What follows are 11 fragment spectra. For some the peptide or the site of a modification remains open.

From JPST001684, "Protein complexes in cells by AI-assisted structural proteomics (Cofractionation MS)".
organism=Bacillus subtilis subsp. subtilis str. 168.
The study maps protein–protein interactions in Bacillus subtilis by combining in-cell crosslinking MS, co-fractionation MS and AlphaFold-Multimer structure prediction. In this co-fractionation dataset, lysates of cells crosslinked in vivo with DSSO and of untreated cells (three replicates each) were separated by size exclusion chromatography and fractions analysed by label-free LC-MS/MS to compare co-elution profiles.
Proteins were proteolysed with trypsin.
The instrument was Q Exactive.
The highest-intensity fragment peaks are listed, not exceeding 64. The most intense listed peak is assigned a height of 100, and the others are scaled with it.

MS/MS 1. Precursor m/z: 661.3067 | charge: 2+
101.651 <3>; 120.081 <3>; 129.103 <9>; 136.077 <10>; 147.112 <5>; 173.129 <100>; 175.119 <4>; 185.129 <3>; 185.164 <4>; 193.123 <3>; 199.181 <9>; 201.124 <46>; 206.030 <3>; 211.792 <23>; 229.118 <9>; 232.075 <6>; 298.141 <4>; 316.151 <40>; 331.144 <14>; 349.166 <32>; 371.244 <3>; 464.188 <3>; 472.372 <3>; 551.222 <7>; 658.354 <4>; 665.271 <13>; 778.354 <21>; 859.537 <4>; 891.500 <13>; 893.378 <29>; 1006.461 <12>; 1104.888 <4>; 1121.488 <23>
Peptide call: SLDLDLNSDC[+71.0371]R (90%)
Taxon: Bacillus subtilis; Measured neutral mass: 1320.599 Da
Annotation: a2 173.129, y1 175.119, b2 201.124, int(LD) 229.118, b3-H2O 298.141, b3 316.151, y2 349.166, y3 464.188, y4 551.222, y5 665.271, y6 778.354, y7 893.378, y8 1006.461, y9 1121.488

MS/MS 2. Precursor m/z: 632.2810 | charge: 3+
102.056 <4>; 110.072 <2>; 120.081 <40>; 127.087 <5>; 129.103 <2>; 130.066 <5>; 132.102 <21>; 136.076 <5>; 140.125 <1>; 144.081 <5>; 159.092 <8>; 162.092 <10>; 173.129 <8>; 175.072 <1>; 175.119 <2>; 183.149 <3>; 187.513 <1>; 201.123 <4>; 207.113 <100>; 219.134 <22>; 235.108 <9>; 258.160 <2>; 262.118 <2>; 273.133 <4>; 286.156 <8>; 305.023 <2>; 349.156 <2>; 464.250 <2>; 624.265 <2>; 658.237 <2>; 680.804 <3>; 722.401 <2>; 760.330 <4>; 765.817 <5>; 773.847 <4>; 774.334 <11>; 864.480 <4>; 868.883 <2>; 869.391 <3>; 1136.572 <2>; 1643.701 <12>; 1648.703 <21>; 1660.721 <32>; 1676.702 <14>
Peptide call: SFNWYQQVIATNGESL plus a calcium ion in place of two protons (+37.947 Da), site not determined (25%); else SFNWYQQVIATNGESI + a calcium ion in place of two protons (+37.947 Da) (site open) (15%); else another sequence or form (60%)
Measured neutral mass: 1893.821 Da
Annotation (top candidate): F immonium 120.081, y1 132.102, Y immonium 136.076, W immonium 159.092, y2-H2O 201.123, a2 207.113, y2 219.134, b2 235.108, int(FN) 262.118, y6 658.237, y14-NH3 1643.701, a14 1648.703, y14 1660.721, b14 1676.702

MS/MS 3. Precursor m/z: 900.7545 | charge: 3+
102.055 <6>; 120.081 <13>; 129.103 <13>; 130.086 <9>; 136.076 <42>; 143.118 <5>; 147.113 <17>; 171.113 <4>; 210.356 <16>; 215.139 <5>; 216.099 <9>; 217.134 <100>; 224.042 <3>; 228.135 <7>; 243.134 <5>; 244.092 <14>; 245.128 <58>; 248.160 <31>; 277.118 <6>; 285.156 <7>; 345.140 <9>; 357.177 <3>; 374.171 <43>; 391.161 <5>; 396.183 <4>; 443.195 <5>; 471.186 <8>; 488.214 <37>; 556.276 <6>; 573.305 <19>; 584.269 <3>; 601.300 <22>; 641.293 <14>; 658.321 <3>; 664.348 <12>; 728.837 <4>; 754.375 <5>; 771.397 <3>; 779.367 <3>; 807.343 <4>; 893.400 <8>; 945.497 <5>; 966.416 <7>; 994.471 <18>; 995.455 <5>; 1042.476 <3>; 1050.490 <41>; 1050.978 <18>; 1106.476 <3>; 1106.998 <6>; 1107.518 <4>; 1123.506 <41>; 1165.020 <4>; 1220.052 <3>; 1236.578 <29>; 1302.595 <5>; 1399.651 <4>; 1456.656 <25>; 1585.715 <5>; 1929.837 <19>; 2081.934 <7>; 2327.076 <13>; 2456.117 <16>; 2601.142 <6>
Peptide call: PFENLGITNEEGYIETNDRMETK (99%)
Precursor mass error: +1.2 ppm; Cleavages seen: 17 of 22; Taxon: Bacillus subtilis; Measured neutral mass: 2699.242 Da; Order not shown by the fragments: P1-F2, T8-E10, R19-E21
Annotation: E immonium 102.055, F immonium 120.081, y1-H2O 129.103, y1-NH3 130.086, Y immonium 136.076, int(LG-CO) 143.118, y1 147.113, int(LG) 171.113, int(IT) 215.139, int(TN) 216.099, a2 217.134, int(NL) 228.135, int(IE) 243.134, int(EN) 244.092, b2 245.128, y2 248.160, int(FE) 277.118, int(NLG) 285.156, int(TNE) 345.140, int(ENL) 357.177, b3 374.171, int(FEN) 391.161, b4-NH3 471.186, b4 488.214, a5 573.305, b5-NH3 584.269, b5 601.300, b6-NH3 641.293, b6 658.321, y5 664.348, y12^2 728.837, b7-NH3 754.375, b7 771.397, y6 779.367, y7 893.400, y8 994.471, y18^2 1050.490, y9-NH3 1106.476, y9 1123.506, y21-NH3^2 1220.052, y10 1236.578, y11 1399.651, y12 1456.656, y13 1585.715, y16 1929.837, y18-H2O 2081.934, y20 2327.076, y21 2456.117

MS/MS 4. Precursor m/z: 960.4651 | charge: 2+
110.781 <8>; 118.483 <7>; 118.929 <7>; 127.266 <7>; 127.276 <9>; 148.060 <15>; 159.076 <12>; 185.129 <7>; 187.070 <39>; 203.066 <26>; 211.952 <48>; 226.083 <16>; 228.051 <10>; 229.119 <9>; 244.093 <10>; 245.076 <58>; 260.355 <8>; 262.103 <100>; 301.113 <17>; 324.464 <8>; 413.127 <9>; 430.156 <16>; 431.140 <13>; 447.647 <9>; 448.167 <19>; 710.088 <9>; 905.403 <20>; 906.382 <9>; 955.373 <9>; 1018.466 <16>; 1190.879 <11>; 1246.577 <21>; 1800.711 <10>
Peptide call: ALGFGSDQEILDLIGENE (90%)
Precursor mass error: -0.2 ppm; Cleavages seen: 7 of 17; Taxon: Bacillus subtilis; Measured neutral mass: 1918.916 Da; Termini: one end was not made by the enzyme; Order not shown by the fragments: A1-L2, G3-E9, L11-D12, G15-E16
Annotation: y1 148.060, int(GE-CO) 159.076, b2 185.129, int(GE) 187.070, int(SD) 203.066, int(LD) 229.119, y2-H2O 244.093, y2-NH3 245.076, y2 262.103, int(GEN) 301.113, y4-H2O 430.156, y4-NH3 431.140, y4 448.167, b9 905.403, b10 1018.466, b12 1246.577

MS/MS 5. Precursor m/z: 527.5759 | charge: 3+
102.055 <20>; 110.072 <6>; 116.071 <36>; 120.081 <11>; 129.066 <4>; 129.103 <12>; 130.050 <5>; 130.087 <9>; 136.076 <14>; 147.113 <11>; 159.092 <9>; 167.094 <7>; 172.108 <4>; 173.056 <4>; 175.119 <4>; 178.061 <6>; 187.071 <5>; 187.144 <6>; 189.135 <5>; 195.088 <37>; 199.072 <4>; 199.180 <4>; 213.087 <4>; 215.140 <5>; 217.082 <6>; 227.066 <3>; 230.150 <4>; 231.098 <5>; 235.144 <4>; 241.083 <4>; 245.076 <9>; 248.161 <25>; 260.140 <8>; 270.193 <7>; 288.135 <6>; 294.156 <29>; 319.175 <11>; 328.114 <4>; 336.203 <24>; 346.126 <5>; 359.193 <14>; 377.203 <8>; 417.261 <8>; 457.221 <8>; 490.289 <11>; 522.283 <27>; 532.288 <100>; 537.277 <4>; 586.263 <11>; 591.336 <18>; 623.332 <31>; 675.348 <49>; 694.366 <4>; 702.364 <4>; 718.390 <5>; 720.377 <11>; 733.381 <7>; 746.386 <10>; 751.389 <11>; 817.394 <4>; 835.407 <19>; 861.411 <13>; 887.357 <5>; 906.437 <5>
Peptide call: GHVYEEDGATWFR[+14.0157] (90%)
Precursor mass error: +0.2 ppm; Cleavages seen: 10 of 12; Taxon: Bacillus subtilis; Measured neutral mass: 1579.706 Da; Order not shown by the fragments: G1-H2, E6-D7
Annotation: E immonium 102.055, H immonium 110.072, F immonium 120.081, Y immonium 136.076, W immonium 159.092, a2 167.094, y1-NH3 172.108, y1 189.135, b2 195.088, b3 294.156, y2-NH3 319.175, y2 336.203, b4 457.221, y3 522.283, b5 586.263, y4 623.332, y5 694.366, y6-H2O 733.381, y6 751.389, b8 887.357

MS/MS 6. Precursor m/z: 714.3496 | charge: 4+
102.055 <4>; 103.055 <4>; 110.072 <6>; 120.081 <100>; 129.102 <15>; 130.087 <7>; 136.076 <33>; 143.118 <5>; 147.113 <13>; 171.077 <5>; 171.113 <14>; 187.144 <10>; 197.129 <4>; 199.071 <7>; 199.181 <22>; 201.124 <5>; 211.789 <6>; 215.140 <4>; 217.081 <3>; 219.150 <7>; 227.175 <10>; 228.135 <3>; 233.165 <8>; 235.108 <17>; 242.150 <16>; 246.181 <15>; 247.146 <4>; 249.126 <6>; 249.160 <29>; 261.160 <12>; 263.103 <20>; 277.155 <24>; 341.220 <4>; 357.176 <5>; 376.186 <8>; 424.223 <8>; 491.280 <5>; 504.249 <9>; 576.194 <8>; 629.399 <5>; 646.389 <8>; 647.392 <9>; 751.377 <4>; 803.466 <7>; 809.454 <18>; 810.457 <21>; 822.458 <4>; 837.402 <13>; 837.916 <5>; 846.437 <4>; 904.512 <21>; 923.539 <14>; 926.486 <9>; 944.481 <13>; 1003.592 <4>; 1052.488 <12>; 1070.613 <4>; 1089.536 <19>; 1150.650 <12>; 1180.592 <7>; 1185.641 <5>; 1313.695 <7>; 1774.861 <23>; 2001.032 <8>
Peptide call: ESDFDFLLLTGDIAHKGDVYNE[+14.0157]DVK (20%); else ESDFDFLLLTGDIAHKGDVYNED[+14.0157]VK (10%); else ESDFDFLLLTGDIAHKGD[+14.0157]VYNEDVK (10%); else another sequence or form (60%)
Measured neutral mass: 2853.369 Da
Annotation (top candidate): a1 102.055, H immonium 110.072, F immonium 120.081, y1-H2O 129.102, y1-NH3 130.087, Y immonium 136.076, y1 147.113, b2-H2O 199.071, b2 217.081, y2 246.181, int(GDIA) 357.176, int(DFL) 376.186, b5-H2O 576.194, y13^2 751.377, y15^2 837.402, b15^2 837.916, y17^2 944.481, y9 1052.488, y10 1180.592, y16 1774.861, y18 2001.032

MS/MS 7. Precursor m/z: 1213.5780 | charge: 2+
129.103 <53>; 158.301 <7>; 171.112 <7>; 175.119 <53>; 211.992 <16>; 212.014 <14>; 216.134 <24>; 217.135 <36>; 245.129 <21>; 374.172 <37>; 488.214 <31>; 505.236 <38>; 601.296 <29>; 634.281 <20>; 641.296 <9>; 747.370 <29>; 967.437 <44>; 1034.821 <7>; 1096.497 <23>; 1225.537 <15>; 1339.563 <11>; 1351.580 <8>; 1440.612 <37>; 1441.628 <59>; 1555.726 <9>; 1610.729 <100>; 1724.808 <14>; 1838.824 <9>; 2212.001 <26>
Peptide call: SKPFENLGITNEEGYIETNDR (99%)
Precursor mass error: +0.7 ppm; Cleavages seen: 11 of 20; Taxon: Bacillus subtilis; Measured neutral mass: 2425.141 Da; Termini: one end was not made by the enzyme; Order not shown by the fragments: S1-K2, P3-L7, G8-I9, G14-Y15, T18-D20
Annotation: int(LG) 171.112, y1 175.119, b2 216.134, int(PF-CO) 217.135, int(PF) 245.129, int(PFE) 374.172, y4-NH3 488.214, y4 505.236, int(PFENL) 601.296, y5 634.281, y6 747.370, y8 967.437, y9 1096.497, y10 1225.537, y11 1339.563, y12 1440.612, y14 1610.729

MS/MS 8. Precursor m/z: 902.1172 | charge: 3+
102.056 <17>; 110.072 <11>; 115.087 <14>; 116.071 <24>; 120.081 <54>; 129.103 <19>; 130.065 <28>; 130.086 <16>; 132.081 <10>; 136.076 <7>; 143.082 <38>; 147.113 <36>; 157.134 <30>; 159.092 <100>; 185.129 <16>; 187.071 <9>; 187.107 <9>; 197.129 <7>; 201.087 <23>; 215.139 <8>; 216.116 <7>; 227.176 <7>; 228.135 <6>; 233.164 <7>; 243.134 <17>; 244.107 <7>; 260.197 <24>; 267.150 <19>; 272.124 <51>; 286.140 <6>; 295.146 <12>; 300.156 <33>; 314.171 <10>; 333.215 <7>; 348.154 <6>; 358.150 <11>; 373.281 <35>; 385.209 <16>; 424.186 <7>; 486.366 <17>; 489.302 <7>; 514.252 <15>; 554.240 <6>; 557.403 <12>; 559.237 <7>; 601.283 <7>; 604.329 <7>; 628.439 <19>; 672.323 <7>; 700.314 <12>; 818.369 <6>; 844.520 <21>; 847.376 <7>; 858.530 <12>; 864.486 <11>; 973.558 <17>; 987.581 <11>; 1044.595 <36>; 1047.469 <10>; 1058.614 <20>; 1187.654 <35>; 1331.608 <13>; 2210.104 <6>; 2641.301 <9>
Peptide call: AAELEGEFAELNGWE[+14.0157]AESEAAILLK (80%); else another sequence or form (20%)
Measured neutral mass: 2703.330 Da
Annotation: E immonium 102.056, a2 115.087, F immonium 120.081, y1-H2O 129.103, y1-NH3 130.086, b2 143.082, y1 147.113, int(AI-CO) 157.134, W immonium 159.092, int(AI) 185.129, int(EG) 187.071, int(AE) 201.087, int(EL-CO) 215.139, int(IL) 227.176, int(LN) 228.135, int(EL) 243.134, int(GW) 244.107, y2 260.197, b3 272.124, int(LEG) 300.156, int(AEL) 314.171, int(EFA) 348.154, int(NGW) 358.150, y3 373.281, b4 385.209, y4 486.366, b5 514.252, y5 557.403, y6 628.439, a7 672.323, b7 700.314, y8 844.520, b8 847.376, y9 973.558, y10 1044.595, b10 1047.469, y11 1187.654, b13 1331.608

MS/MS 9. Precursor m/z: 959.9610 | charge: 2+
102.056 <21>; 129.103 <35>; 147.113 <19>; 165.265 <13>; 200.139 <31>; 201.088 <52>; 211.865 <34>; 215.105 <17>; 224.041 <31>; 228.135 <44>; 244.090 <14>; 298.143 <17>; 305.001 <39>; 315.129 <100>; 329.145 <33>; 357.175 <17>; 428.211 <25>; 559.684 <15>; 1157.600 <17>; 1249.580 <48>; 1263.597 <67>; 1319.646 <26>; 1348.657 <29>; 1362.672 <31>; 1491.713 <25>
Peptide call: no peptide assigned
Measured neutral mass: 1917.907 Da

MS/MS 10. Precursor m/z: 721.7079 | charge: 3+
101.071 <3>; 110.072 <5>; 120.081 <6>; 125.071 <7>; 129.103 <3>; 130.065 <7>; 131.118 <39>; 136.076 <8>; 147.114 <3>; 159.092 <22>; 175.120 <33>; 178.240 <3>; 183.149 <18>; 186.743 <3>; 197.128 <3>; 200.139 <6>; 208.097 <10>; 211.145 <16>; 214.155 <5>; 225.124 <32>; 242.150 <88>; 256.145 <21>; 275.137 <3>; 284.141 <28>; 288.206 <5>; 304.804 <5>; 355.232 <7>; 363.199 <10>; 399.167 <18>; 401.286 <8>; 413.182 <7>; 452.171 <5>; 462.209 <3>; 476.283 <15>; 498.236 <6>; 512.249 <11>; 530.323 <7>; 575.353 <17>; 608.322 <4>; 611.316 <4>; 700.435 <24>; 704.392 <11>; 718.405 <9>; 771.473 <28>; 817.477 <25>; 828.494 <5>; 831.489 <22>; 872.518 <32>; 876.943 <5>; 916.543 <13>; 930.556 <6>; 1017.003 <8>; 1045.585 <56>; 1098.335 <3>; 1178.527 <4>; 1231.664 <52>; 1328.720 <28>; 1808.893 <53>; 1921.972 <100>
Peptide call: LQIGGSDQWGNITAGLELIR, carrying a sodium ion in place of a proton (+21.982 Da) at an undetermined site (90%)
Taxon: Bacillus subtilis; Measured neutral mass: 2162.102 Da
Annotation: Q immonium 101.071, W immonium 159.092, y1 175.120, a2 214.155, b2-NH3 225.124, b2 242.150, y2 288.206, b3 355.232, y3 401.286, y4 530.323, y6 700.435, y7 771.473, y8 872.518, y19-NH3^2 1017.003, b11 1178.527, y17 1808.893, y18 1921.972

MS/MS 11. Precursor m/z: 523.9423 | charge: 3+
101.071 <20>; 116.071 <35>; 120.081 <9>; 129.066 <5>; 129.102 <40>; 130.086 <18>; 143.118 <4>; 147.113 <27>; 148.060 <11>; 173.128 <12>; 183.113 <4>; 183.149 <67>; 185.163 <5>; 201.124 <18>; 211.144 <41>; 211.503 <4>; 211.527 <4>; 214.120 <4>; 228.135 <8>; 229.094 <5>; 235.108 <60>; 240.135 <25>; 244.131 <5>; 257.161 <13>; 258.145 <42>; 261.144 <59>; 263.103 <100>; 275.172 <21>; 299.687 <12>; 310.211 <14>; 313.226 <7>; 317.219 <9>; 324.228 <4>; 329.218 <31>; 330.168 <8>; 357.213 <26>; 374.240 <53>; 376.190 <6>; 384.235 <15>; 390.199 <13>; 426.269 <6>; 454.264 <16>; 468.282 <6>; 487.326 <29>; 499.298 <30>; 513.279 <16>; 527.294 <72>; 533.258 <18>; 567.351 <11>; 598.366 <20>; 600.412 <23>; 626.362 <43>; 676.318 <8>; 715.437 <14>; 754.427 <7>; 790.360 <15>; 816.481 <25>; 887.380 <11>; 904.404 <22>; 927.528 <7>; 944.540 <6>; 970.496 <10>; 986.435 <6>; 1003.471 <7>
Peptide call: ISGVPIVNNE[+14.0157]E[+14.0157]DQK (90%)
Precursor mass error: +0.3 ppm; Cleavages seen: 12 of 13; Taxon: Bacillus subtilis; Measured neutral mass: 1568.805 Da; Order not shown by the fragments: I1-S2
Annotation: Q immonium 101.071, y1-H2O 129.102, y1-NH3 130.086, y1 147.113, a2 173.128, b2-H2O 183.113, b2 201.124, b3-H2O 240.135, int(SGV) 244.131, y2-H2O 257.161, b3 258.145, y2 275.172, int(VPI) 310.211, a4 329.218, b4 357.213, y3 390.199, a5 426.269, b5 454.264, y4 533.258, b6 567.351, y5 676.318, y6 790.360, y7-NH3 887.380, y7 904.404, y8-NH3 986.435, y8 1003.471